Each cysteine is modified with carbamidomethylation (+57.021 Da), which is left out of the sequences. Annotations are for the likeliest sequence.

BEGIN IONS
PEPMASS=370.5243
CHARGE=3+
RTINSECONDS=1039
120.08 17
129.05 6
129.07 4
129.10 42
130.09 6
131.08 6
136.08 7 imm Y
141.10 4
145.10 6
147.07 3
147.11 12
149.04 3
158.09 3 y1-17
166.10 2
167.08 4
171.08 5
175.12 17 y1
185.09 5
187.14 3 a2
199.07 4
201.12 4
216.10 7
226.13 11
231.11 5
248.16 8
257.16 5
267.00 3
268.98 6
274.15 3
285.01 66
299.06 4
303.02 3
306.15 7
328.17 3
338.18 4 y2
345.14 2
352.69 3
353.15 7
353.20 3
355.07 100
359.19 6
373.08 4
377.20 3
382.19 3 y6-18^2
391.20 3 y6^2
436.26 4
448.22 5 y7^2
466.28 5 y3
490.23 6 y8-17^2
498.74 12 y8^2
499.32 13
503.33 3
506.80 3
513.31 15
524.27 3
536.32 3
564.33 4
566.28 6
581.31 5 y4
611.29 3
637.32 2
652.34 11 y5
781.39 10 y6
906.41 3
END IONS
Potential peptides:
* ITNEADKYR, probability 0.99
Modified residues: none
Monoisotopic mass: 1108.5513 Da
Precursor mass error: -0.2 ppm
Share of listed intensity explained: 17%
Protein's organism: Dicentrarchus labrax
Stretches of unproven order: none

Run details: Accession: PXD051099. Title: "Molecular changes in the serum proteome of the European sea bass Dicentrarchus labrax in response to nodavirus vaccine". Taxon: Dicentrarchus labrax. Protease used: trypsin. Acquired on Orbitrap Exploris 480.